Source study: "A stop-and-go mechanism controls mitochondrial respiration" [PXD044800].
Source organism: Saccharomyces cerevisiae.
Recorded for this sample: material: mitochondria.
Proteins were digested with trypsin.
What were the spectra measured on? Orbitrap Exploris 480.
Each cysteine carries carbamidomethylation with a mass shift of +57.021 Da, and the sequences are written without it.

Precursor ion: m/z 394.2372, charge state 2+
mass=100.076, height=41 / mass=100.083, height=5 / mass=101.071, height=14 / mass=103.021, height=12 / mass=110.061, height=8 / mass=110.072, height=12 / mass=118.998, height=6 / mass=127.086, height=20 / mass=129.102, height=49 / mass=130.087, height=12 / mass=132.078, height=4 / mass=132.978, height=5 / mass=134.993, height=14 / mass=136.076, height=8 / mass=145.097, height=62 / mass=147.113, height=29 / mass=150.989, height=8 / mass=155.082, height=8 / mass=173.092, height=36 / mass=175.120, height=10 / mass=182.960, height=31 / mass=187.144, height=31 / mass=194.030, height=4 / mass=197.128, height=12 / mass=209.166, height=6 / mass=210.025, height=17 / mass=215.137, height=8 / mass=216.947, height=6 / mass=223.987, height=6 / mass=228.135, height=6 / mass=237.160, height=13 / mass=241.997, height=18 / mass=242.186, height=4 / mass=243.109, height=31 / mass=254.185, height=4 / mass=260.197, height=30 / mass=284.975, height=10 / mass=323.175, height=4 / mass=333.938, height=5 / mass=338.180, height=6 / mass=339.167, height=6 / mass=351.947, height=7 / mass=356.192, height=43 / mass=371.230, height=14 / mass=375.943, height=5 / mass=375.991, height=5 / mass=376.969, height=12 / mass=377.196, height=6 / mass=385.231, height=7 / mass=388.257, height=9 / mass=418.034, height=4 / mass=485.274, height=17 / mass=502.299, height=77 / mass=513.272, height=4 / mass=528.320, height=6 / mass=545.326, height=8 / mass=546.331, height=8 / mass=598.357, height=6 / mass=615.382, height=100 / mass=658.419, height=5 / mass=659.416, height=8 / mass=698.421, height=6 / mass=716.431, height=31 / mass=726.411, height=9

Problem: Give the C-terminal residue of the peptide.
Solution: K (lysine).

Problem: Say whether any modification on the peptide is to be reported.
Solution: Nope.

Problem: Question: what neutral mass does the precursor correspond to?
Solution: Take the m/z, subtract 1.00728, multiply what remains by 2, and you get 786.460 Da.

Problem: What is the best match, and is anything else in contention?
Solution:
  ATLNQIK (0.99)

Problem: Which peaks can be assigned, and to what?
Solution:
y5 615.382
y4 502.299
a2 145.097
y1-H2O 129.102
int LNQ 356.192
b2 173.092
int TL-CO 187.144
y6 716.431
int NQ 243.109
y2 260.197
y1 147.113
y4-NH3 485.274
immonium Q 101.071
y3-NH3 371.230
y1-NH3 130.087
int TL-H2O 197.128
y3 388.257
b2-H2O 155.082
int TL 215.137
precursor-H2O 2+ 385.231
y6-H2O 698.421
int LN 228.135
y5-NH3 598.357
y2-H2O 242.186

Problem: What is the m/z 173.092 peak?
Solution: Assignment for m/z 173.092: b2, i.e. the first 2 residues (AT), charge 1+.

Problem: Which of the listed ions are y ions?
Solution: y1, y2, y3, y4, y5 and y6.

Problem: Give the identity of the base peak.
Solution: m/z 615.382, ion y5, the last 5 residues (LNQIK), charge 1+.

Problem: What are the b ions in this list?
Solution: b2.